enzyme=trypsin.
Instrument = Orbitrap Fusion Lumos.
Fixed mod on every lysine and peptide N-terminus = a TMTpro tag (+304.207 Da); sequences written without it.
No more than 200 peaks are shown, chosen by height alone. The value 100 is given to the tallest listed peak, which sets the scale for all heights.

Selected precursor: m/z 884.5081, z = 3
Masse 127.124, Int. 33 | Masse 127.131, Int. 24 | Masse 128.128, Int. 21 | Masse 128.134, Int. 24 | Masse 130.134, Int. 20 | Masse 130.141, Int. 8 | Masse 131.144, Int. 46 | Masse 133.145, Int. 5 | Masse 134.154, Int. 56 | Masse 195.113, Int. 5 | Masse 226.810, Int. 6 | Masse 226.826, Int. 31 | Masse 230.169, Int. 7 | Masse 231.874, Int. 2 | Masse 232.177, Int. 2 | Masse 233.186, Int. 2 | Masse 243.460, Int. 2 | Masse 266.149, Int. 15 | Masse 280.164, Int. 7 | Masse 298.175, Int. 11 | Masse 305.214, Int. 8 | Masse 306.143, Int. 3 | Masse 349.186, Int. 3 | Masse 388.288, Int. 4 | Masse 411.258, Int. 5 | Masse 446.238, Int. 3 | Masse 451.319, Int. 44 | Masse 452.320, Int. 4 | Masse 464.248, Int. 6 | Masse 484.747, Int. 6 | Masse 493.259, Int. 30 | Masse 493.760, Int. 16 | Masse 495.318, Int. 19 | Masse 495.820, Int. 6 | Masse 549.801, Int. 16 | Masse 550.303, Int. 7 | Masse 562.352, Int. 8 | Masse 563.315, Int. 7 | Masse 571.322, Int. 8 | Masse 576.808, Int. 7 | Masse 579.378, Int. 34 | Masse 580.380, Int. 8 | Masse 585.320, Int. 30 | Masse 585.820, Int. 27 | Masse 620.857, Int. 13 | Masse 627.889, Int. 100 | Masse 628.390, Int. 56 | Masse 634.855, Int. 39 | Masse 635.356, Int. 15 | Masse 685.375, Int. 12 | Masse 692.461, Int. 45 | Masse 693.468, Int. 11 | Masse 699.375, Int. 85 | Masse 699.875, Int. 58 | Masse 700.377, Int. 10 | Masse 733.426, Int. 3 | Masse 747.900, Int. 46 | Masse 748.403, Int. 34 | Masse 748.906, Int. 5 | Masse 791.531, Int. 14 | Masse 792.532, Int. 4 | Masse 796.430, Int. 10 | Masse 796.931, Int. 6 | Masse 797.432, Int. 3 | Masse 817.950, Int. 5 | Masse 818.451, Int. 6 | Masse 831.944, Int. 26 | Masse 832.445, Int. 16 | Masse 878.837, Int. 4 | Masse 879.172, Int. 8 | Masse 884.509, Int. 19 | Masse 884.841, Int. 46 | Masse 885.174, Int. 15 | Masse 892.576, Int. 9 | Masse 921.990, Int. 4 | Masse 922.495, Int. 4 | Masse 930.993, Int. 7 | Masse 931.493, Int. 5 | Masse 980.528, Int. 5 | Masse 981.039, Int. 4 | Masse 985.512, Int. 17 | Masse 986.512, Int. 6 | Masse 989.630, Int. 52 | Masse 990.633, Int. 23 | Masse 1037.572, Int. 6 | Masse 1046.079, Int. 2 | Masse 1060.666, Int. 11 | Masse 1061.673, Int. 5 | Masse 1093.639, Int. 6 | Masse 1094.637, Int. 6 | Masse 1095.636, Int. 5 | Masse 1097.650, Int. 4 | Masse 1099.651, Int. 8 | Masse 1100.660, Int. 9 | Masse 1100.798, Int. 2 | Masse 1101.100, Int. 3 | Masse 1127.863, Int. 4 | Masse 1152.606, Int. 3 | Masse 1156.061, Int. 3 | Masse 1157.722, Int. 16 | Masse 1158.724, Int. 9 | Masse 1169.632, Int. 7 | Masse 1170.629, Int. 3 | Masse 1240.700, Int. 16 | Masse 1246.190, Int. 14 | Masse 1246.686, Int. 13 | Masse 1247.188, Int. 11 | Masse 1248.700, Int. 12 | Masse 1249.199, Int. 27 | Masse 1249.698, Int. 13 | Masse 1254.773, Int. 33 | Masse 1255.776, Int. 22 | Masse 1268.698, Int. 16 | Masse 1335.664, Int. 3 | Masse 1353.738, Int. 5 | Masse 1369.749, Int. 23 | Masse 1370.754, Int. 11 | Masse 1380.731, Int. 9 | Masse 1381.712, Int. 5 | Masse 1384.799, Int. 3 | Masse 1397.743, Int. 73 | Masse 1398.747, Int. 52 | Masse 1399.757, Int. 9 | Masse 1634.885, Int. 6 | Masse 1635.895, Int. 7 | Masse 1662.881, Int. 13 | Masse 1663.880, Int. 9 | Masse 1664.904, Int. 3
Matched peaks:
* 451.319 = y1
* 579.378 = y2
* 692.461 = y3
* 791.531 = y4
* 892.576 = y5
* 989.630 = y6
* 495.318 = y6(2+)
* 1060.666 = y7
* 1157.722 = y8
* 1254.773 = y9
* 627.889 = y9(2+)
* 733.426 = b4
* 985.512 = b6
* 493.259 = b6(2+)
* 549.801 = b7(2+)
* 1169.632 = b8
* 585.320 = b8(2+)
* 1268.698 = b9
* 634.855 = b9(2+)
* 1397.743 = b10
* 699.375 = b10(2+)
* 747.900 = b11(2+)
* 796.430 = b12(2+)
* 1662.881 = b13
* 831.944 = b13(2+)
* 930.993 = b15(2+)
* 980.528 = b16(2+)
* 1101.100 = b18(2+)
* 562.352 = y2-17
* 484.747 = b6-17(2+)
* 1152.606 = b8-17
* 576.808 = b8-17(2+)
* 921.990 = b15-18(2+)
* 1240.700 = a9
* 1369.749 = a10
* 1634.885 = a13
* 878.837 = prec-17(3+)
* 884.509 = prec(3+)
* 195.113 = int. PP
* 266.149 = int. PPA
* 280.164 = int. PTV-18
* 298.175 = int. PTV
* 411.258 = int. PTVL
* 464.248 = int. PPAPT
* 563.315 = int. PPAPTV
* 305.214 = whole tag
* 127.124 = reporter ion
* 127.131 = reporter ion
* 128.128 = reporter ion
* 128.134 = reporter ion
* 130.134 = reporter ion
* 130.141 = reporter ion
* 131.144 = reporter ion
* 133.145 = reporter ion
* 134.154 = reporter ion
* 452.320 = y1+i
* 493.760 = b6(2+)+i
* 495.820 = y6(2+)+i
* 550.303 = b7(2+)+i
* 580.380 = y2+i
* 585.820 = b8(2+)+i
* 628.390 = y9(2+)+i
* 635.356 = b9(2+)+i
* 693.468 = y3+i
* 699.875 = b10(2+)+i
* 700.377 = b10(2+)+2i
* 748.403 = b11(2+)+i
* 748.906 = b11(2+)+2i
* 792.532 = y4+i
* 796.931 = b12(2+)+i
* 797.432 = b12(2+)+2i
* 832.445 = b13(2+)+i
* 879.172 = prec-17(3+)+i
* 884.841 = prec(3+)+i
* 885.174 = prec(3+)+2i
* 922.495 = b15-18(2+)+i
* 931.493 = b15(2+)+i
* 986.512 = b6+i
* 990.633 = y6+i
* 1061.673 = y7+i
* 1158.724 = y8+i
* 1170.629 = b8+i
* 1255.776 = y9+i
* 1370.754 = a10+i
* 1398.747 = b10+i
* 1399.757 = b10+2i
* 1635.895 = a13+i
* 1663.880 = b13+i
Candidate sequences:
- TGNRHDLAVEPPAPTVLQK (confidence 99%)
PTMs: only the fixed ones | Elemental formula: C105[13C]14H197N29[15N]4O34 | Calculated monoisotopic mass: 2650.5052 Da | Bond coverage: 14 of 18 | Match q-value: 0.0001